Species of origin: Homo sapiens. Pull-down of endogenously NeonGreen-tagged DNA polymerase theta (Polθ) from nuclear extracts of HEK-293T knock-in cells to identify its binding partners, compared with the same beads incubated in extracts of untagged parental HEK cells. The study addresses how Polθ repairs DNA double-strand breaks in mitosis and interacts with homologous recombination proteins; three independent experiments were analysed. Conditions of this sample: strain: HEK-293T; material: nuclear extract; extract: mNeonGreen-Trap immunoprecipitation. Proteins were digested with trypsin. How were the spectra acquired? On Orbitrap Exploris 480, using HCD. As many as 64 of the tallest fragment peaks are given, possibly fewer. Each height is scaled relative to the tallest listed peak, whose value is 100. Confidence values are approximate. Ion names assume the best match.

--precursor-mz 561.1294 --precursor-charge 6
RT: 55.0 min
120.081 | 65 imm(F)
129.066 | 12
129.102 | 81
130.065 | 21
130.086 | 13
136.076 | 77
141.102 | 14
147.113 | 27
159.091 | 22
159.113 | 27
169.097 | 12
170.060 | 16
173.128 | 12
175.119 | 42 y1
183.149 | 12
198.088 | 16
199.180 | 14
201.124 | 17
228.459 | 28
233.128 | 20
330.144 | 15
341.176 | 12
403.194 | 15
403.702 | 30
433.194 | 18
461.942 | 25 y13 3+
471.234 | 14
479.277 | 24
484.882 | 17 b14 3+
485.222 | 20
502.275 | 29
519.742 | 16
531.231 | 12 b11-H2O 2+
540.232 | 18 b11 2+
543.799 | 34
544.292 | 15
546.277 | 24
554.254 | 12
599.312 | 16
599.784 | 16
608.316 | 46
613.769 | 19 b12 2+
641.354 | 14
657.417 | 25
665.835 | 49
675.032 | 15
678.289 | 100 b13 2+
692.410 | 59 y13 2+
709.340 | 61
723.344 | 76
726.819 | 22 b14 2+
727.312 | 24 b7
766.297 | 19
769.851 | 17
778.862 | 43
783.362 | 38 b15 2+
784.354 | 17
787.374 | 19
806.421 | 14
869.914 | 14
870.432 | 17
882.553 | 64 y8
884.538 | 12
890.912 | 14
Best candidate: RHDSSGSGHSAFEPLVASGVPASFVPKPGSLKR (90%)
PTMs: none | Elemental formula: C148H233N45O45 | Precursor error: +0.0 ppm | Share of listed intensity explained: 29% | Bond coverage: 9 of 32 | Neutral mass: 3360.733 Da